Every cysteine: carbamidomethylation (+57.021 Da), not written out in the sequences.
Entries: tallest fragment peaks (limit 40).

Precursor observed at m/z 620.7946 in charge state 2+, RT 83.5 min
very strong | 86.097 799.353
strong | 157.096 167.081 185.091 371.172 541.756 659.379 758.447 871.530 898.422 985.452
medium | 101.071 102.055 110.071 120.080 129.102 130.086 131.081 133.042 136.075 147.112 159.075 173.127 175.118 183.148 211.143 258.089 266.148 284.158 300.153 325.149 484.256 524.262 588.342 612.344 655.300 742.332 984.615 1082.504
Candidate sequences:
1. ASPSVGSMFMAR (99%)
Theoretical neutral mass: 1239.5740 Da
Error: +0.5 ppm
Bonds covered: 8 of 11
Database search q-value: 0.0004
Organism: Sparus aurata
Labelled peaks:
  799.353 y7
  985.452 y9
  898.422 y8
  541.756 y10^2
  175.118 y1
  266.148 int. PSV-18
  742.332 y6
  120.080 imm(F)
  1082.504 y10
  159.075 b2
  524.262 y4
  131.081 a2
  655.300 y5
  325.149 b4-18
  284.158 int. PSV

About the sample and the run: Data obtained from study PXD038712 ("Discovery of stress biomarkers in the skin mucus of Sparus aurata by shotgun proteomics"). Sample source (organism): Sparus aurata. Recorded for this sample: material: skin mucus; treatment: repeated net-handling. The peptides result from digestion with trypsin. Source instrument: Q Exactive.